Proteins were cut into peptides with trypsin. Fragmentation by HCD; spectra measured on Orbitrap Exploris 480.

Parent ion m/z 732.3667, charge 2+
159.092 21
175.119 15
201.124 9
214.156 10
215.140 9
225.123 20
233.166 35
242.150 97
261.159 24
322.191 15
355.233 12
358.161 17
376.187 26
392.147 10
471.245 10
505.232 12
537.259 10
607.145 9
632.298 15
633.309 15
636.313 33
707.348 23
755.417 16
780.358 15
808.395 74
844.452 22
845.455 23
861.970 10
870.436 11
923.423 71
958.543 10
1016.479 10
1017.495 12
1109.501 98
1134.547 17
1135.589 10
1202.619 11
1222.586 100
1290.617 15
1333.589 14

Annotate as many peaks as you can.
- 322.191: y2
- 636.313: y5
- 707.348: y6
- 808.395: y7
- 923.423: y8
- 1109.501: y9
- 1222.586: y10
- 242.150: b2
- 355.233: b3
- 225.123: b2-NH3
- 214.156: a2
- 159.092: imm. W

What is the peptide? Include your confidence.
LQIWDTAGQERF
Conf.: 0.95

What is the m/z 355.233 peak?
The peak at m/z 355.233 belongs to b3, i.e. the first 3 residues (LQI), charge 1+.